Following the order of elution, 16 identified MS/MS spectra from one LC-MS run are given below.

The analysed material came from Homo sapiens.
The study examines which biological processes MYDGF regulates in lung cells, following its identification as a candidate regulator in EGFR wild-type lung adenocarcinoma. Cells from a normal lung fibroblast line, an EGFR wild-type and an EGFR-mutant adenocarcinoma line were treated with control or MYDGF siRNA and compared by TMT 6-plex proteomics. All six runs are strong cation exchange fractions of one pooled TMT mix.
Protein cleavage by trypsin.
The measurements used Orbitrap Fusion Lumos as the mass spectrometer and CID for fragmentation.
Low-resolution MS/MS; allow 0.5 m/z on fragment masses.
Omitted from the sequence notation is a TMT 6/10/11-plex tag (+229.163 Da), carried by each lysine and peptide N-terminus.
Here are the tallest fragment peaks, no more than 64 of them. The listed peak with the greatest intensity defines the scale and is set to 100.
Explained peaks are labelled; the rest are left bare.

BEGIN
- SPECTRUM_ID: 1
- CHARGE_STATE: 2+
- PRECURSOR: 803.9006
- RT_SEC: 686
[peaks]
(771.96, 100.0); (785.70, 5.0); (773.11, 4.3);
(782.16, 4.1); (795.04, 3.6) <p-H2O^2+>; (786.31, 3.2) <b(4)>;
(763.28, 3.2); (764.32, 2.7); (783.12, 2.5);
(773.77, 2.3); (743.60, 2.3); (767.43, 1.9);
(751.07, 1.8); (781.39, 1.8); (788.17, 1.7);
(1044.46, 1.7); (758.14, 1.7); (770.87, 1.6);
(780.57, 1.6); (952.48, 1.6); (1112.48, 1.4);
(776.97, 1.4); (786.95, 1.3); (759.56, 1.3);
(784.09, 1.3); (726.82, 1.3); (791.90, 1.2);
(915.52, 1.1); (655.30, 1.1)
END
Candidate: HQYQEEM[Oxidation]IQR
Confidence: 90%
Other contenders: none found
Molecular formula: C65[13C]4H108N19[15N]O22S; Residues the ladder does not order: H1-Q4, E5-R10

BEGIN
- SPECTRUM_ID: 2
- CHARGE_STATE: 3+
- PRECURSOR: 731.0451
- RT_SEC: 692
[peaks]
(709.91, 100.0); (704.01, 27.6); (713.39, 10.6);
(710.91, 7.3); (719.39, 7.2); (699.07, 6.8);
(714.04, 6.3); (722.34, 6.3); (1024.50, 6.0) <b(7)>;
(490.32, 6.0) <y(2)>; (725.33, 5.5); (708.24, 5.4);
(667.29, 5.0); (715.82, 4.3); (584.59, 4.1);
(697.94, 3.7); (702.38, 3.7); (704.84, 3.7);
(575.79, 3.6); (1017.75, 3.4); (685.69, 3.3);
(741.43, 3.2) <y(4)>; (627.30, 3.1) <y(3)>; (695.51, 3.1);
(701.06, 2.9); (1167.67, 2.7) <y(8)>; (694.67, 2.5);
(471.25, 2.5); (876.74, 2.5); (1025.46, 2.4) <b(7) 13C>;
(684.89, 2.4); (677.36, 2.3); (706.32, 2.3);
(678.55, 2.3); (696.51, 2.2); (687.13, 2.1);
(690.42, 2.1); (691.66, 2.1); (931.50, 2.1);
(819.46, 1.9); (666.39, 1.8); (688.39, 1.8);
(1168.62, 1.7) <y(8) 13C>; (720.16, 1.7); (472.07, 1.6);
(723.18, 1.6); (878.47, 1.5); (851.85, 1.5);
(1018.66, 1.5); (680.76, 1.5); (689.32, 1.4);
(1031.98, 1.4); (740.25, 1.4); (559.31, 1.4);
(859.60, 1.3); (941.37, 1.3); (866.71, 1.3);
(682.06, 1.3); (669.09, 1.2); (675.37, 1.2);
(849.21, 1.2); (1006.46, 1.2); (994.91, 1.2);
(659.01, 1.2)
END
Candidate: TETQTSM[Oxidation]PETVNHNK
Confidence: 90%
Other contenders: none found
Molecular formula: C85[13C]8H153N23[15N]2O33S; Residues the ladder does not order: T1-M7, P8-V11, N14-K15

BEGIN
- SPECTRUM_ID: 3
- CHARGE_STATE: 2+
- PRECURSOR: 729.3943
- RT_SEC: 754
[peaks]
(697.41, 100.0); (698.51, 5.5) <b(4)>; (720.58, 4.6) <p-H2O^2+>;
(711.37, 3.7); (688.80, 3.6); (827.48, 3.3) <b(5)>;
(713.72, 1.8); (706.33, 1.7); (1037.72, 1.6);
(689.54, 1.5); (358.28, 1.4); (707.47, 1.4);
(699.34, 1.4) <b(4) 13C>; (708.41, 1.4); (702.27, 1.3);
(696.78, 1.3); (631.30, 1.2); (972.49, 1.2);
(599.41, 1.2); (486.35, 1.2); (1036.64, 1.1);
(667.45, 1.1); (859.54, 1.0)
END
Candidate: QQLVETHM[Oxidation]AR
Confidence: 90%
Other contenders: none found
Molecular formula: C58[13C]4H105N18[15N]O19S; Residues the ladder does not order: Q1-V4, T6-R10

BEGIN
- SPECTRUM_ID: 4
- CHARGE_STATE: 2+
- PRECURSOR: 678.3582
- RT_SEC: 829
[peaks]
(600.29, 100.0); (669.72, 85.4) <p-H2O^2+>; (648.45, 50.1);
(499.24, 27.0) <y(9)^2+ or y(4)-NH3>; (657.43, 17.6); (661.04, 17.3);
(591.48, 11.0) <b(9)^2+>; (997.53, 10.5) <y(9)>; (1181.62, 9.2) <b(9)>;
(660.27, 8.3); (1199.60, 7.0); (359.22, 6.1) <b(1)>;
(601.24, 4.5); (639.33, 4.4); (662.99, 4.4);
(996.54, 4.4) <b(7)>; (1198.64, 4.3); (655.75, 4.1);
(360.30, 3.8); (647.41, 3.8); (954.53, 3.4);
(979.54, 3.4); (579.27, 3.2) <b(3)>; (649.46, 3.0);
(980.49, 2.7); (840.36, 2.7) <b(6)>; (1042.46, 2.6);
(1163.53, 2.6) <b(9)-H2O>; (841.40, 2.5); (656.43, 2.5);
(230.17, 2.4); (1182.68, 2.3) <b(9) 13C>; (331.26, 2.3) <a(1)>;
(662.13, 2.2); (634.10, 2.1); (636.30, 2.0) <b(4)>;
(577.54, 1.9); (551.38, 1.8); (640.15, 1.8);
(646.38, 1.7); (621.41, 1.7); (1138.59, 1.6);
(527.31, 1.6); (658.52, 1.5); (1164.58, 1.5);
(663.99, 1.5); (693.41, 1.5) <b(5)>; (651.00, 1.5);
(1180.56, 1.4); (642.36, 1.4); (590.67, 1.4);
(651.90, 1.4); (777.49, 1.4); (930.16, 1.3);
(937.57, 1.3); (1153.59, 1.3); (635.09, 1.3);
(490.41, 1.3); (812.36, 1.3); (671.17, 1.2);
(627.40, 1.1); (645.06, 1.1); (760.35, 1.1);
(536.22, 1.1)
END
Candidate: EGYGGFRGQR
Confidence: 99%
Other contenders: none found
Molecular formula: C56[13C]4H91N18[15N]O17; Residues the ladder does not order: G2-Y3, G8-Q9

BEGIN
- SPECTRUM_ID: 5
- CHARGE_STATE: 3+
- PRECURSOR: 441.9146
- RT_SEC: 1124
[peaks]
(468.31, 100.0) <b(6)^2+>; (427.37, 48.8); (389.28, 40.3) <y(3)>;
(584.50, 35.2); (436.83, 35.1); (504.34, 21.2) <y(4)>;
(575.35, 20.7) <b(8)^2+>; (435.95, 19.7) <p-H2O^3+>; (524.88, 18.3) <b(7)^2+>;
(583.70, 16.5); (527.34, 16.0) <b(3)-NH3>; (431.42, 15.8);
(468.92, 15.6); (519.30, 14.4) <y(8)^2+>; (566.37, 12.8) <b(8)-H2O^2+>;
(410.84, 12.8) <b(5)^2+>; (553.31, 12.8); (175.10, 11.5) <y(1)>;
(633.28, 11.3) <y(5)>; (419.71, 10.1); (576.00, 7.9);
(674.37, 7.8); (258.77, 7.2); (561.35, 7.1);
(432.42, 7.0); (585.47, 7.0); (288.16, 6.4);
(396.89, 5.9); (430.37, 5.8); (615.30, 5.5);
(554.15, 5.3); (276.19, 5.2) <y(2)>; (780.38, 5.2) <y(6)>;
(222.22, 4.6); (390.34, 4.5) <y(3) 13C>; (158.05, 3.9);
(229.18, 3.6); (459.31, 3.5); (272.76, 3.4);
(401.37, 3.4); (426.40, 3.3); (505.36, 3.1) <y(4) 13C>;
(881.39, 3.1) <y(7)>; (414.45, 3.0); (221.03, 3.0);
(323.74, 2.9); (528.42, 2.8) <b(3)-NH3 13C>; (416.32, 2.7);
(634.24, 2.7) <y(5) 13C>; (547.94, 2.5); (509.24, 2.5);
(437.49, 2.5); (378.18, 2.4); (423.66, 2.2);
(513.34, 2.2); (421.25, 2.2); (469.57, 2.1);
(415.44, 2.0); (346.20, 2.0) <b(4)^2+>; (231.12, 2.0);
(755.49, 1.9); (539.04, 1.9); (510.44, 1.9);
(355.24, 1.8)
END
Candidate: GRTFEDITR
Confidence: 99%
Other contenders: none found
Molecular formula: C54[13C]4H95N16[15N]O18; Residues the ladder does not order: none

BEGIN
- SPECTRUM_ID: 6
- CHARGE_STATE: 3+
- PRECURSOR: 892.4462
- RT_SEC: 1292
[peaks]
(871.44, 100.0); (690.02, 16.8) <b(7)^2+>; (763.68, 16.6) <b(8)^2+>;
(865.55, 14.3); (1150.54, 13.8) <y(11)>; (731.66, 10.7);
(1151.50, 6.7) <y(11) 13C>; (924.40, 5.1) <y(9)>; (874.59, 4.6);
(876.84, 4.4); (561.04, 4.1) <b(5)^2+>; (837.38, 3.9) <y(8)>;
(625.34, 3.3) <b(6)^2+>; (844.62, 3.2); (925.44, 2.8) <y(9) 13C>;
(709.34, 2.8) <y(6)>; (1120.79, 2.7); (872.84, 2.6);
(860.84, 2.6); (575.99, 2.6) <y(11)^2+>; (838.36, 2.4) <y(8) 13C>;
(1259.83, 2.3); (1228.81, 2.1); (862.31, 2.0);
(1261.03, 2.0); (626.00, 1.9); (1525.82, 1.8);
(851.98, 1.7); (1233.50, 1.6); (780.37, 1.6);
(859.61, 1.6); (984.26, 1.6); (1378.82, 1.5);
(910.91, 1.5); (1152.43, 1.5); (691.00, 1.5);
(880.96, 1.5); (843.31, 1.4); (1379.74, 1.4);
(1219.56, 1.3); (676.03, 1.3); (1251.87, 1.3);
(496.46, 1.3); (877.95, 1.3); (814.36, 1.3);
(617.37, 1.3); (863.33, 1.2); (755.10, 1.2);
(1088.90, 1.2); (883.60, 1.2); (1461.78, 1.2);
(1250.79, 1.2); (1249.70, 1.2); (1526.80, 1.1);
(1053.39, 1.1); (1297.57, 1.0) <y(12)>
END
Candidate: KIYQEEEM[Oxidation]PESGAGSEFNR
Confidence: 99%
Other contenders: none found
Molecular formula: C109[13C]8H181N27[15N]2O40S; Residues the ladder does not order: K1-E5, P9-E10, G12-A13, G14-R19

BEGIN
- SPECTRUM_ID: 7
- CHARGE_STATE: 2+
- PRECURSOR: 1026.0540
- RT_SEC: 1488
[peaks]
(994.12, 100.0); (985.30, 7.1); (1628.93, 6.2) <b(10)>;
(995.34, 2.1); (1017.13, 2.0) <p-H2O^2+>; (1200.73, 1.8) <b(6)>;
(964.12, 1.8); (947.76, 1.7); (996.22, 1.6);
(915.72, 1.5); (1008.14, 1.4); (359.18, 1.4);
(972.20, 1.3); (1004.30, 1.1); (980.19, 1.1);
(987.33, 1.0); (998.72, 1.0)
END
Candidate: LEEIKENAQDTM[Oxidation]R
Confidence: 90%
Other contenders: none found
Molecular formula: C80[13C]8H149N21[15N]2O30S; Residues the ladder does not order: L1-E6, N7-D10, T11-R13

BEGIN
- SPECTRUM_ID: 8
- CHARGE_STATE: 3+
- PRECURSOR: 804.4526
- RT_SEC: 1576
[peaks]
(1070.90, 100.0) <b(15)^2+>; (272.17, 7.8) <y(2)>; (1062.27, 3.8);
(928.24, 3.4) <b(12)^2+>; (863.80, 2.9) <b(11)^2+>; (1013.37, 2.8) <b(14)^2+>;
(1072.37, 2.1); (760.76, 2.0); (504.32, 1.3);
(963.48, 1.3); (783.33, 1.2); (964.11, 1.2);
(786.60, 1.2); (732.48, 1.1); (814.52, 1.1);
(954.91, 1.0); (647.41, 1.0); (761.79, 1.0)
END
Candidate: QLEKELQGQNVEAVDPR
Confidence: 90%
Other contenders: none found
Molecular formula: C98[13C]8H177N27[15N]2O34; Residues the ladder does not order: Q1-V11, A13-V14, P16-R17

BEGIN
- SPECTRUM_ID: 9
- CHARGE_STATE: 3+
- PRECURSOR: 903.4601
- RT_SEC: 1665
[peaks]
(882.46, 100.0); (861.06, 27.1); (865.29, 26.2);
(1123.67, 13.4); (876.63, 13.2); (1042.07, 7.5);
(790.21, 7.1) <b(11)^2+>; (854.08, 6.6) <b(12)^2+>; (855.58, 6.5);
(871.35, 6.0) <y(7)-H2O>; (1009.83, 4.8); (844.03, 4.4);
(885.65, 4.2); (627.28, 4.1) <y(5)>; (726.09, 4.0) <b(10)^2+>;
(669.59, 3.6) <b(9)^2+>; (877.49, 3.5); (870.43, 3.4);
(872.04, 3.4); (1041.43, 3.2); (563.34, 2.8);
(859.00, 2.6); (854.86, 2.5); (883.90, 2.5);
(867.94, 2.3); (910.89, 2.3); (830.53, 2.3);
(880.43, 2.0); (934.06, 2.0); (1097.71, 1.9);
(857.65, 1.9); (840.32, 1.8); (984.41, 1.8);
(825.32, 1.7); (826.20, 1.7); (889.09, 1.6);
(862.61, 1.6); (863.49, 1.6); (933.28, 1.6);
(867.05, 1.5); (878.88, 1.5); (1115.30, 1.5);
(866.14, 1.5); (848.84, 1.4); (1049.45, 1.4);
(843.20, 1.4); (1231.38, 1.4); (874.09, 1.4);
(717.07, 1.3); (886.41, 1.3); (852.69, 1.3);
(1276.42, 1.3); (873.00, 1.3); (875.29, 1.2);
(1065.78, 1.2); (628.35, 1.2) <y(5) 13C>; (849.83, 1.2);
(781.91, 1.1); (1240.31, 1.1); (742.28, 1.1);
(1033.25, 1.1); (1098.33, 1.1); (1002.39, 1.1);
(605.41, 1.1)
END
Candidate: REPQVNQQQLQQLM[Oxidation]DM[Oxidation]GFTR
Confidence: 90%
Other contenders: none found
Molecular formula: C110[13C]4H187N34[15N]O37S2; Residues the ladder does not order: R1-Q9, L13-D15, M16-R20

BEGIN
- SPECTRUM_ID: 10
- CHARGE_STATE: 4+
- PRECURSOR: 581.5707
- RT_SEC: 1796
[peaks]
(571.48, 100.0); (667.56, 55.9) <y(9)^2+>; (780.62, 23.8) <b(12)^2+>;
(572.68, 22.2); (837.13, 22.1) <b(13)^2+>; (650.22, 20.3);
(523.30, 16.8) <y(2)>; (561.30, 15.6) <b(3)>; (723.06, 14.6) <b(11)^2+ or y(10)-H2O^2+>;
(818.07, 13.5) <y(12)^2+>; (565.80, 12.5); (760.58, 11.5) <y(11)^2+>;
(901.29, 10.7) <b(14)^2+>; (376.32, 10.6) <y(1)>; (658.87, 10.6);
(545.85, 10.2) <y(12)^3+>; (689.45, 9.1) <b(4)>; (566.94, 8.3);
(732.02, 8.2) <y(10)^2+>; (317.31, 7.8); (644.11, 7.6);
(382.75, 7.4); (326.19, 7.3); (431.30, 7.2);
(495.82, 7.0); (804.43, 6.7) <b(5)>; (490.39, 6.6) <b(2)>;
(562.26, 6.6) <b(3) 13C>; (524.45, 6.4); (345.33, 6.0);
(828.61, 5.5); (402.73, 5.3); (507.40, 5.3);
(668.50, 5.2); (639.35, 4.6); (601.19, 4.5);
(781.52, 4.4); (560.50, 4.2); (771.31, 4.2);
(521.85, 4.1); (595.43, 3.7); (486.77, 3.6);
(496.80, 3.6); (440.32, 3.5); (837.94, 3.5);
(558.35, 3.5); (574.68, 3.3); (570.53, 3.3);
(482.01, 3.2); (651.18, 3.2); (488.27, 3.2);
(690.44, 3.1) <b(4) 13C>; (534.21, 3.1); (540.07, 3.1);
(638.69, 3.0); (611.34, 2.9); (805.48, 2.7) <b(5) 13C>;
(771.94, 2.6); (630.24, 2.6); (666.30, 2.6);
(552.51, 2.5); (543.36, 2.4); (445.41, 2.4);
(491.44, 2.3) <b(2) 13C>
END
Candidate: IFAQDGEGQRIDIQM[Oxidation]K
Confidence: 99%
Other contenders: none found
Molecular formula: C95[13C]8H169N25[15N]2O31S; Residues the ladder does not order: I1-F2, G8-D12

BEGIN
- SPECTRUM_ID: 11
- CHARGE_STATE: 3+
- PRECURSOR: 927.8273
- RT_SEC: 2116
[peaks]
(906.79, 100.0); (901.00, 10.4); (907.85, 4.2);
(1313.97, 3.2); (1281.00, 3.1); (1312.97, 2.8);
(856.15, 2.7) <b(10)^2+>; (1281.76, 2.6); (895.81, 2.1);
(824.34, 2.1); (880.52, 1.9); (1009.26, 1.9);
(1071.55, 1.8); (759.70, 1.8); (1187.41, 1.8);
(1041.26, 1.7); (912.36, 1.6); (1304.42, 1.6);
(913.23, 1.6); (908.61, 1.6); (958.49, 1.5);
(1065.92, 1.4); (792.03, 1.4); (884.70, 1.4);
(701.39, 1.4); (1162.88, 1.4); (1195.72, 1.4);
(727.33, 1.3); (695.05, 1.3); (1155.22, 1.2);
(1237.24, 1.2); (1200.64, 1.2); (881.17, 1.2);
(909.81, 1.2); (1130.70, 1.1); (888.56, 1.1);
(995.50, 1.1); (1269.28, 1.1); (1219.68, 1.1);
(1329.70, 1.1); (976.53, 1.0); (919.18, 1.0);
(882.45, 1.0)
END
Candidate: VEAM[Oxidation]KQYQEEIQELNEVAR
Confidence: 90%
Other contenders: none found
Molecular formula: C114[13C]8H199N29[15N]2O40S; Residues the ladder does not order: V1-E10, I11-R19

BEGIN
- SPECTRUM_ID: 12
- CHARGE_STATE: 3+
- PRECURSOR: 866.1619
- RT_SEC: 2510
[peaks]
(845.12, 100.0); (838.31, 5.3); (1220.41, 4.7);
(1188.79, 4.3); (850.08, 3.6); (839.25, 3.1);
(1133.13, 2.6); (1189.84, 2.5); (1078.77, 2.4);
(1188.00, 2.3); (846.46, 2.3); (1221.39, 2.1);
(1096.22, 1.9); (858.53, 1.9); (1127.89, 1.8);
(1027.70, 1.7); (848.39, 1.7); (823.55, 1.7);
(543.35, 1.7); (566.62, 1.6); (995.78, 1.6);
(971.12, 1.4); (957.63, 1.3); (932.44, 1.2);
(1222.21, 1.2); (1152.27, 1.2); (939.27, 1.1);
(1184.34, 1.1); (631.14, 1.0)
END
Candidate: LAEISDVWEEM[Oxidation]KTTLK
Confidence: 90%
Other contenders: none found
Molecular formula: C108[13C]12H197N22[15N]3O35S; Residues the ladder does not order: L1-K16

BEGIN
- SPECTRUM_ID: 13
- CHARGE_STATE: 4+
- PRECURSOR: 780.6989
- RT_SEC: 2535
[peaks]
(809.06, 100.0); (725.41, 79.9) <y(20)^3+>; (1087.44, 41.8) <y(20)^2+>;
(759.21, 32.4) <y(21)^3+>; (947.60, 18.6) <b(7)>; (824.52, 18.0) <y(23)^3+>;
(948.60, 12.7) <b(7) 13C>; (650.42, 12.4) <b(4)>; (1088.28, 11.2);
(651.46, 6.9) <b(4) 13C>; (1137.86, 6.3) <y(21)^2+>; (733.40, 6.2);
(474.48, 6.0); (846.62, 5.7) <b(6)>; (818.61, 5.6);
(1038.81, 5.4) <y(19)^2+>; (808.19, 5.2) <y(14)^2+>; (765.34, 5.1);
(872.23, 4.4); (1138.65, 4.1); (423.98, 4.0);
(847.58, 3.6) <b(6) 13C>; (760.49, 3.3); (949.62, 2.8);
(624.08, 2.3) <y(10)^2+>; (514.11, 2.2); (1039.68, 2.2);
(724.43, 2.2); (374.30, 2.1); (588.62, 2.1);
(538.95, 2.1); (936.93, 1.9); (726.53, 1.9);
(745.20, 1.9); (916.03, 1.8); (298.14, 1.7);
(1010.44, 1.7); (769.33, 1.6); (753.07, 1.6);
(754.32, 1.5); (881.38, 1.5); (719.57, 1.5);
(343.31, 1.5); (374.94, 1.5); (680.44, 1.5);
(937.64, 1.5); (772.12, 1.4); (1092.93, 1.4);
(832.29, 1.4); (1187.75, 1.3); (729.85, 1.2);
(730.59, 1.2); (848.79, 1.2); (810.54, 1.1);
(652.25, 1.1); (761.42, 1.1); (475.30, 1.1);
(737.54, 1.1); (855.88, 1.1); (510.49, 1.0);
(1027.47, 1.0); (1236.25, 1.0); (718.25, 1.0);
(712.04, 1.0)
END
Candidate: LPPLPVTPGM[Oxidation]EGAGVVIAVGEGVSDRK
Confidence: 99%
Other contenders: none found
Molecular formula: C133[13C]8H237N33[15N]2O41S; Residues the ladder does not order: L1-L4, P5-V6, G9-A13, G14-I17, A18-K27

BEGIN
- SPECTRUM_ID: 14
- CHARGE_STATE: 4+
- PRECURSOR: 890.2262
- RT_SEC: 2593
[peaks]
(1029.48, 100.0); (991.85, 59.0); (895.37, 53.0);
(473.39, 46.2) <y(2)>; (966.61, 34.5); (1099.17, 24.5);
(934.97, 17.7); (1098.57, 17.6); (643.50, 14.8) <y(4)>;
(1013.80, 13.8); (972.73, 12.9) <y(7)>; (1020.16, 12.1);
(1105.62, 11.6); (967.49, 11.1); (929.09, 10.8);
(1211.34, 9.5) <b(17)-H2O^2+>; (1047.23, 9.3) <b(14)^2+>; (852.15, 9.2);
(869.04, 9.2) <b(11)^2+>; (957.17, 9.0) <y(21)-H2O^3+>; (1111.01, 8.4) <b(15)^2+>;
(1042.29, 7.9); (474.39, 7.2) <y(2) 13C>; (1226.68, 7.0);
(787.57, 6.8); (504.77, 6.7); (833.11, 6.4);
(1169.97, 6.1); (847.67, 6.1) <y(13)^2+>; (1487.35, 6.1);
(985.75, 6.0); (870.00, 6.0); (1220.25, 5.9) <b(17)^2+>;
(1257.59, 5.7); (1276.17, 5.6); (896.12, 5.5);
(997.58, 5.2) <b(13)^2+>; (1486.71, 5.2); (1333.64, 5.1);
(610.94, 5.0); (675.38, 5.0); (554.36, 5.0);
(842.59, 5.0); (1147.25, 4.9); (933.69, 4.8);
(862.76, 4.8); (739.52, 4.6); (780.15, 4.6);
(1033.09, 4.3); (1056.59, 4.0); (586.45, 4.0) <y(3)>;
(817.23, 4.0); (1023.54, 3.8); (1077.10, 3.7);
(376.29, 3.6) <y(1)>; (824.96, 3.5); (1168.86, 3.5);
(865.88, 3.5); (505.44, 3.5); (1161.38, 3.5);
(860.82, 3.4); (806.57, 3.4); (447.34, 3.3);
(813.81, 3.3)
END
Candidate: NSQLDKNSEVYQEVQAM[Oxidation]FDTLGIPK
Confidence: 99%
Other contenders: none found
Molecular formula: C148[13C]12H256N35[15N]3O50S; Residues the ladder does not order: N1-Y11, A16-M17, D19-L21

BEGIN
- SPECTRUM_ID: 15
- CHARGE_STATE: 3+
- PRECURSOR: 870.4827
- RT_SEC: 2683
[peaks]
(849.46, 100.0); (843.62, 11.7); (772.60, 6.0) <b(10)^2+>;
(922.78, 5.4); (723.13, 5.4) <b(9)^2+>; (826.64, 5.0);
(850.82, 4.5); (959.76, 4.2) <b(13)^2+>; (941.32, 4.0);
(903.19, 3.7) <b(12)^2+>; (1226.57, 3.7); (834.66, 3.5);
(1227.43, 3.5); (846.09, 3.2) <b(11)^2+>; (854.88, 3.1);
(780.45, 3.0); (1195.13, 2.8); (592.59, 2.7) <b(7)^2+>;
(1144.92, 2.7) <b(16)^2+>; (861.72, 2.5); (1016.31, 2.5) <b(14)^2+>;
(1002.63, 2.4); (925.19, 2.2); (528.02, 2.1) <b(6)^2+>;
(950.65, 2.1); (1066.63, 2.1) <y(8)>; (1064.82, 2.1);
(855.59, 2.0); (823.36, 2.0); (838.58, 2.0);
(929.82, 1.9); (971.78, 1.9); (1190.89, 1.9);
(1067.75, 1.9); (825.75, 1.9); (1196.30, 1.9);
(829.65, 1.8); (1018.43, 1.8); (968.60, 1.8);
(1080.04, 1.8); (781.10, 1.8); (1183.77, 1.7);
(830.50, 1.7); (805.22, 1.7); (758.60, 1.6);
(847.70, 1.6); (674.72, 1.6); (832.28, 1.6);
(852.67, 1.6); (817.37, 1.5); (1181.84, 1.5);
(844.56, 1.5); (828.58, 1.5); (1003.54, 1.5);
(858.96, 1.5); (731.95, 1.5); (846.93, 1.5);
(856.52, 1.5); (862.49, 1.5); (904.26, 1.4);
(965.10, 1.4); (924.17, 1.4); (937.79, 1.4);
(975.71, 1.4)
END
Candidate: AGKIPEEFNVFNLIQEM[Oxidation]R
Confidence: 90%
Other contenders: none found
Molecular formula: C112[13C]8H191N27[15N]2O33S; Residues the ladder does not order: A1-E6, F8-N9, Q15-E16, M17-R18

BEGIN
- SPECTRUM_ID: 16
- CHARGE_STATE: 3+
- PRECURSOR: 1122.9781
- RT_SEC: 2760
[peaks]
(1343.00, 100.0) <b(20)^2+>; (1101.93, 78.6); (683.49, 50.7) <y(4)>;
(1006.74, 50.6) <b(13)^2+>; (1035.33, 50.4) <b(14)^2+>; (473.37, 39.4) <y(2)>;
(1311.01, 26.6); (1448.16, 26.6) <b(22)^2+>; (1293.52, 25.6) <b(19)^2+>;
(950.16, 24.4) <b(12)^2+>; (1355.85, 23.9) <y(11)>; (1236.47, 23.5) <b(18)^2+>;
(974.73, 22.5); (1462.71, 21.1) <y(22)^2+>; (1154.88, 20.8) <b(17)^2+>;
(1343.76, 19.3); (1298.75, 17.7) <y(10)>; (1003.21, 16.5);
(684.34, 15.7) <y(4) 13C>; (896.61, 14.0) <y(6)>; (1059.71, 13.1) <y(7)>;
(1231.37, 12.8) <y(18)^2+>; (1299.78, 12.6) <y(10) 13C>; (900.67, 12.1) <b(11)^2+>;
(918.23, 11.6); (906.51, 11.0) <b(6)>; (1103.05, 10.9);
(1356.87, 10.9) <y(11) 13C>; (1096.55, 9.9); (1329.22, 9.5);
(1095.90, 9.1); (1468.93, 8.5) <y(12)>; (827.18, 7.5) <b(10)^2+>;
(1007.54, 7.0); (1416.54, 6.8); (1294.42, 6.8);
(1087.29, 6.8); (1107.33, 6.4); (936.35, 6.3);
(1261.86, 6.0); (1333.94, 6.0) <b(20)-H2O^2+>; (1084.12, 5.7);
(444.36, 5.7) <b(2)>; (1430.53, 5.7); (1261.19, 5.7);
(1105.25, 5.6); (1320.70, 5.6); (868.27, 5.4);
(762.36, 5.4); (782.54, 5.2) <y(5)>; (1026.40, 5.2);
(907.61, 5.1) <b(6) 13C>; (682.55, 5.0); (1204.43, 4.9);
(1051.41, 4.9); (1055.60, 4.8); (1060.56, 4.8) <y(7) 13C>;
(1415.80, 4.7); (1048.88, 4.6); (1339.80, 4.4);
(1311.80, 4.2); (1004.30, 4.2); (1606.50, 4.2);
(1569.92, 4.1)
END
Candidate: TIPYSDKLFEM[Oxidation]VLGPAAYNVPLPK
Confidence: 99%
Other contenders: none found
Molecular formula: C150[13C]12H255N30[15N]3O41S; Residues the ladder does not order: T1-I2, P3-D6, K7-E10, P15-A17, P21-L22, P23-K24